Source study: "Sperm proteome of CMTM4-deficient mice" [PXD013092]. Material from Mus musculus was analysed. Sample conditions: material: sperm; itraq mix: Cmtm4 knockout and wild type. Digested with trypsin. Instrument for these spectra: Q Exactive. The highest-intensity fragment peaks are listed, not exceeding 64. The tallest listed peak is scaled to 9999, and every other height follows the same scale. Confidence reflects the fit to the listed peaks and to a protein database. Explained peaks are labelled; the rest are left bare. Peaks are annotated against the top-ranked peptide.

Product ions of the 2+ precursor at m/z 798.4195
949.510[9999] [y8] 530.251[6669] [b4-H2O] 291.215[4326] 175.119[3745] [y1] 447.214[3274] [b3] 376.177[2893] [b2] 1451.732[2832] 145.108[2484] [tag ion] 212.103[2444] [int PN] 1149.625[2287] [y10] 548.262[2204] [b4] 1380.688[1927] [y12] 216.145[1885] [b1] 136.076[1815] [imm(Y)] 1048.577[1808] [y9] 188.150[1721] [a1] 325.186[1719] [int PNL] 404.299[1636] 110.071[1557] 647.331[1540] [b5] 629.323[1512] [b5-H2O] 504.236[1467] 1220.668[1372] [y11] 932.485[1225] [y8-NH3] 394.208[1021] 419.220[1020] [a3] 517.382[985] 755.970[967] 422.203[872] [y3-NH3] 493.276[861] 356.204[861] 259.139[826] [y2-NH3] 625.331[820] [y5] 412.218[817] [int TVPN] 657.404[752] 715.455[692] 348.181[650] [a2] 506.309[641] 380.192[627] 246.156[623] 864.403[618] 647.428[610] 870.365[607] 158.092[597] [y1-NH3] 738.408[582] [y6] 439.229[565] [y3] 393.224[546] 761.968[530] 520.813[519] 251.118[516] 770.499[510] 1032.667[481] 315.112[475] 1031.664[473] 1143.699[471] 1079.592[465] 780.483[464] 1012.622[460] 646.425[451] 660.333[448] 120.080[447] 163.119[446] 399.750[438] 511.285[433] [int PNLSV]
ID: (itraq4)-AC(cam)ATVPNLSVYTR (secure, 99%)
Mods: an iTRAQ 4-plex tag on the N-terminus and carbamidomethylation on C2; Molecular formula: C66[13C]3H114N19[15N]O21S; From protein: Inactive serine protease 45 (Prss45, Q8K4I7); Neutral mass: 1594.824 Da; Order not shown by the fragments: P6-N7, S9-V10, Y11-T12